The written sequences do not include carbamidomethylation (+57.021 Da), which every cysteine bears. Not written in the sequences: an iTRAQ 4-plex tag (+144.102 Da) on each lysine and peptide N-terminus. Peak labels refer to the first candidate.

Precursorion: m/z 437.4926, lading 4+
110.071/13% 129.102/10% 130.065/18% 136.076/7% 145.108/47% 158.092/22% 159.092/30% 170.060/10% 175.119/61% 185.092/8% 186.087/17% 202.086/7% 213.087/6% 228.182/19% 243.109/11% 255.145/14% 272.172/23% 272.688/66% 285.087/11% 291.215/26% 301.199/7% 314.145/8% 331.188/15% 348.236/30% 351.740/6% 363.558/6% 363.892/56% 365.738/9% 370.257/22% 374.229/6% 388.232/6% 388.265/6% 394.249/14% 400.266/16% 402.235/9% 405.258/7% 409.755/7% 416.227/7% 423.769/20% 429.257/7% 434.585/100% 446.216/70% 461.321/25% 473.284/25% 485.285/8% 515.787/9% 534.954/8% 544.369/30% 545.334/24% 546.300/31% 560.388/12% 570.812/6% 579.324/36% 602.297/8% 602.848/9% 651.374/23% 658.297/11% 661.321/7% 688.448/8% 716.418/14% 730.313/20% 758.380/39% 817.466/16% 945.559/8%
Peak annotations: y1 +R = 175.119; y2 +P = 272.172; y3 +K = 544.369; y3^2+ = 272.688; y5 +GD = 716.418; y6 +T = 817.466; y7^2+ +K = 545.334; y7^3+ = 363.892; y8^2+ +D = 602.848; y8^3+ = 402.235; y9^2+ +P = 651.374; y9^3+ = 434.585; b1 +W = 331.188; b2 +D = 446.216; b4 +PD = 658.297; b8^2+ = 602.297; y1-17 = 158.092; y2-17 = 255.145; internal DP-28 = 185.092; internal DP = 213.087; internal KP = 370.257; internal DK = 388.232; internal PDK = 485.285; internal DKTG = 546.300; internal PDKTGD = 758.380; immonium W = 159.092; whole tag = 145.108
Likeliest peptide: WDPDKTGDKPR (confident, 99%)
Modifications: only the fixed ones | Molecular formula: C69[13C]9H123N20[15N]3O22 | Calculated monoisotopic mass: 1745.9426 Da | Share of listed intensity explained: 62% | Bond coverage: 9 of 10 | Protein: Succinate dehydrogenase [ubiquinone] iron-sulfur subunit, mitochondrial (Sdhb, Q9CQA3) | Species: Mus musculus

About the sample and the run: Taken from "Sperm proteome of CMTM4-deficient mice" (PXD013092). The sample is from Mus musculus. The protease used was trypsin. Data acquired on Q Exactive.